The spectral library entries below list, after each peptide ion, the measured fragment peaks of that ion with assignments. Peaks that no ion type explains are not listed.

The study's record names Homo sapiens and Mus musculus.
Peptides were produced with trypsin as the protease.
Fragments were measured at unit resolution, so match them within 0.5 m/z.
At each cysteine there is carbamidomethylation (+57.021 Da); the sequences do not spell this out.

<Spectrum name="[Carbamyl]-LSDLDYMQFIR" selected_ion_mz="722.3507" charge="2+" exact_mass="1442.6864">
<mz>288.23 359.21 435.24 436.16 472.26 563.34 564.41 587.19 644.50 694.42 695.47 713.29 750.32 751.46 857.54 858.54 881.48 882.59 972.63 973.57 1009.38 1156.54 1157.58 1269.58 1270.65</mz>
<i>25 19 84 20 37 83 26 36 55 76 33 35 72 27 50 26 79 19 72 36 28 38 20 100 75</i>
<annotation>"y2" "b3" "y3" "y3 iso1" "b4" "y4" "y4 iso1" "b5" "y10++" "y5" "y5 iso1" "p-H2O++" "b6" "b6 iso1" "y6" "y6 iso1" "b7" "b7 iso1" "y7" "y7 iso1" "b8" "b9" "b9 iso1" "b10" "b10 iso1"</annotation>
</Spectrum>
Estimated probability: 0.90